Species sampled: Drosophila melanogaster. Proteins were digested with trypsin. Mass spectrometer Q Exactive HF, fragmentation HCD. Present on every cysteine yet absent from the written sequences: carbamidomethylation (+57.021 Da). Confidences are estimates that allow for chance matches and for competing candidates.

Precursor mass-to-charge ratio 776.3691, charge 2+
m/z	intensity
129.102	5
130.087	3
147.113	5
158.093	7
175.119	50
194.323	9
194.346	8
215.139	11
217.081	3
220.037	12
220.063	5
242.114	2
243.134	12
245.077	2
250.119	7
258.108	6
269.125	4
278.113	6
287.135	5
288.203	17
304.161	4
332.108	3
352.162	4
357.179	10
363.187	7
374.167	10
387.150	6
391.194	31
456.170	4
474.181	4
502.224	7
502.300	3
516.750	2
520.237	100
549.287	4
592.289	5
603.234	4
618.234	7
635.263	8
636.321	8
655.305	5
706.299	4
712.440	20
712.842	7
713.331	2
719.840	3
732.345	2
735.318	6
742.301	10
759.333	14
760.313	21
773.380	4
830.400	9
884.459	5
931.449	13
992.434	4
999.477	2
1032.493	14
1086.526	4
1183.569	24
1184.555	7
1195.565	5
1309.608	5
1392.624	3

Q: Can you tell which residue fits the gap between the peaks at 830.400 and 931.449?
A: The gap comes to 101.049. The residue that fits is threonine (T), residue mass 101.048.

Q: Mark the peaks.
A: 129.102 (y1-H2O), 130.087 (y1-NH3), 147.113 (y1), 215.139 (a2), 243.134 (b2), 357.179 (b3), 363.187 (y3), 502.224 (b9++), 516.750 (y10++), 520.237 (b4), 549.287 (y5), 636.321 (y6), 655.305 (y12++), 773.380 (y7), 830.400 (y8), 931.449 (y9), 1032.493 (y10), 1195.565 (y11), 1309.608 (y12)

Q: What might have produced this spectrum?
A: IENYTTGHSSVSEK
Match confidence: very strong

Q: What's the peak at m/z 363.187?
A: Ion: y3. m/z: 363.187. Corresponds to the last 3 residues (SEK), charge 1+.

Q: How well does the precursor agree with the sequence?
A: With a calculated m/z of 776.3679, the error comes to +1.5 ppm.

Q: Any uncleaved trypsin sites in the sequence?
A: The peptide contains none.

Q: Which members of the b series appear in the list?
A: b2, b3, b4 and b9.